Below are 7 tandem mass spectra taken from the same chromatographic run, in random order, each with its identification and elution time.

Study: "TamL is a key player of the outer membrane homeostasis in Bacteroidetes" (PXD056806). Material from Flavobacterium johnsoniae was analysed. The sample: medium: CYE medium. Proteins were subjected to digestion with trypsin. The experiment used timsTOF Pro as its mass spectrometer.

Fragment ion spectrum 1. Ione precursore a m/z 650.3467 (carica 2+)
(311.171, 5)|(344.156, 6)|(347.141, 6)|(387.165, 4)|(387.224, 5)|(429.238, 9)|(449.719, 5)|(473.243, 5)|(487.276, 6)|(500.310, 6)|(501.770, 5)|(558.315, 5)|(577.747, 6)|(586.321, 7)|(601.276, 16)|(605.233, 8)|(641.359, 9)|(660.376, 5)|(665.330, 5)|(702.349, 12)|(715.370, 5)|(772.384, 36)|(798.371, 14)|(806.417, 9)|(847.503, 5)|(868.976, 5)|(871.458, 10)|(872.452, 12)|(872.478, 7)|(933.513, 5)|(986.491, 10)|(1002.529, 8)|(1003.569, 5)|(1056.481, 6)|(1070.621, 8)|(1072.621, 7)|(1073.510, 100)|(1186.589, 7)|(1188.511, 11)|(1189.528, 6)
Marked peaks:
473.243: y3
586.321: y4
772.384: y6
871.458: y7
986.491: y8
1073.510: y9
1186.589: y10
429.238: b4
1056.481: y9-NH3
Putative IDs:
#1 LLSDVADLYYK: 99%
Retention time: 65.9 min

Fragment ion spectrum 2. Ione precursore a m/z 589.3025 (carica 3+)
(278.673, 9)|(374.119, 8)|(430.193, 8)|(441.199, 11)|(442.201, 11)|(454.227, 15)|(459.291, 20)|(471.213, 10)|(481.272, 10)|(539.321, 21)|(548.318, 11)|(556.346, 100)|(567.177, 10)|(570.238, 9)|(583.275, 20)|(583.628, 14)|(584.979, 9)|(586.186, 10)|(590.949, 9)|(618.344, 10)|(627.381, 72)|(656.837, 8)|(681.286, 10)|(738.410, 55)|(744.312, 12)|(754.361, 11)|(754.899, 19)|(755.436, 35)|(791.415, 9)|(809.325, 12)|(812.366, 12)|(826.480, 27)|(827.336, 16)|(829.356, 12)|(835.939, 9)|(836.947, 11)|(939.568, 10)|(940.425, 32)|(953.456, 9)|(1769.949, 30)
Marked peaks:
459.291: y4
556.346: y5
278.673: y5++
627.381: y6
755.436: y7
826.480: y8
939.568: y9
656.837: y12++
754.899: y14++
454.227: b5
583.275: b6
827.336: b8
940.425: b9
539.321: y5-NH3
738.410: y7-NH3
809.325: b8-H2O
583.628: precursor-NH3+++
374.119: int. EDE
441.199: int. PVED
570.238: int. PVEDE
Putative IDs:
#1 AGEPVEDELAQAPALQK: 99%
Retention time: 56.7 min

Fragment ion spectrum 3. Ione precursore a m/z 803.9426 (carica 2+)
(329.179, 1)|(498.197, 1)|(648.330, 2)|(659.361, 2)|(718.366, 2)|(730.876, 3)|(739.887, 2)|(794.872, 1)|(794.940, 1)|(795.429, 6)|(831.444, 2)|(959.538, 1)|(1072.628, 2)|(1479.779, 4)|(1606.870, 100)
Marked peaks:
718.366: y6
831.444: y7
959.538: y8
1072.628: y9
739.887: y12++
648.330: b5
730.876: b12++
329.179: y3-H2O
794.940: precursor-H2O++
795.429: precursor-NH3++
1606.870: precursor
Putative IDs:
#1 KYQDIKLEELEAK: 99%
Retention time: 39.3 min

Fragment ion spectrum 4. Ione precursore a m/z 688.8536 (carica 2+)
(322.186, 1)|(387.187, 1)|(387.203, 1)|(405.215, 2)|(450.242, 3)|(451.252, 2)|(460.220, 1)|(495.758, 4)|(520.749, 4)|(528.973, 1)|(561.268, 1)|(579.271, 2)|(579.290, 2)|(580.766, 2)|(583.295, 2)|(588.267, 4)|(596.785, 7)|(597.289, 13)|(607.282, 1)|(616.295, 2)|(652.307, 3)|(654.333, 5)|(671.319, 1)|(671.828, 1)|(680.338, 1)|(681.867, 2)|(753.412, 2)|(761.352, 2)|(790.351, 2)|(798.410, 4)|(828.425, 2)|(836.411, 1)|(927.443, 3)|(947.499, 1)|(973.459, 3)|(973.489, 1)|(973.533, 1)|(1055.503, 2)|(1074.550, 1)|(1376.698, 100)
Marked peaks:
798.410: y7
927.443: y8
1055.503: y9
596.785: y10++
322.186: b3
450.242: b4
579.290: b5
836.411: b8
973.489: b9
387.187: y3-NH3
588.267: y10-NH3++
561.268: b5-H2O
607.282: b11-NH3++
680.338: precursor-NH3++
Putative IDs:
#1 AIHQESIGHQEK: 99%
Retention time: 6.5 min

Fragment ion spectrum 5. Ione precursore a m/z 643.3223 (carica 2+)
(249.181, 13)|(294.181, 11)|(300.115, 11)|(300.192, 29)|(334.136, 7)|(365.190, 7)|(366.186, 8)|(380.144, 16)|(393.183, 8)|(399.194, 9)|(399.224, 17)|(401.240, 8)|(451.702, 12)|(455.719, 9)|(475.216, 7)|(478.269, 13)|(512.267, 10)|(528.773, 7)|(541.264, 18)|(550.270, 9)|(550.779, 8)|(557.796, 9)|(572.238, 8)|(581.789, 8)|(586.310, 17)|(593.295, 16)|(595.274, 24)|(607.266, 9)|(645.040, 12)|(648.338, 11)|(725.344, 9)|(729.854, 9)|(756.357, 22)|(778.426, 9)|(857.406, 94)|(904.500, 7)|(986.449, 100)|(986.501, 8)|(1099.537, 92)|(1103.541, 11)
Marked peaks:
478.269: y4
593.295: y5
756.357: y6
857.406: y7
986.449: y8
1099.537: y9
550.270: y9++
300.192: b3
541.264: y9-H2O++
512.267: b5-H2O
380.144: int. TYD
Putative IDs:
#1 SVIETYDLMSK: 99%
Retention time: 58.0 min

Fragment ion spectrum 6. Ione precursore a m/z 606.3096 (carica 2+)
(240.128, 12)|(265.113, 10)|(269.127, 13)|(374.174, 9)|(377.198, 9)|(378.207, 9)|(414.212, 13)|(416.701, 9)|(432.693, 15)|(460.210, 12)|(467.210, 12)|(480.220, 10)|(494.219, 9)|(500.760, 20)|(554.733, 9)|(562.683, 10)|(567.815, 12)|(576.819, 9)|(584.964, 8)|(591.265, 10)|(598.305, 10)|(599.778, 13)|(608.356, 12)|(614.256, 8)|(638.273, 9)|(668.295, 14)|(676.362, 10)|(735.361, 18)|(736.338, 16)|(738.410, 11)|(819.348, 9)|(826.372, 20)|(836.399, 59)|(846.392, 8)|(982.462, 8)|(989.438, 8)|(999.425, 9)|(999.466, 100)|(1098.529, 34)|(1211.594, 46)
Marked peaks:
377.198: y3
735.361: y6
836.399: y7
999.466: y8
1098.529: y9
Putative IDs:
#1 IVYTETQTEK: 99%
Retention time: 15.0 min

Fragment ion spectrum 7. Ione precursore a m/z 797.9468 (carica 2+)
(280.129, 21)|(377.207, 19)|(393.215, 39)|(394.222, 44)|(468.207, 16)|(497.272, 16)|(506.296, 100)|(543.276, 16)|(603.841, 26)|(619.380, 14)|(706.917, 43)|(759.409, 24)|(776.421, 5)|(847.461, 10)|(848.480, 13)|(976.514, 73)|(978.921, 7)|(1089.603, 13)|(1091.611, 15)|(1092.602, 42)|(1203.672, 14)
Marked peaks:
776.421: y6
847.461: y7
976.514: y8
1089.603: y9
706.917: y12++
280.129: b3
393.215: b4
506.296: b5
619.380: b6
759.409: y6-NH3
Putative IDs:
#1 (-17.03)-QAPIIIEAQEMLKK: 99%
Retention time: 79.9 min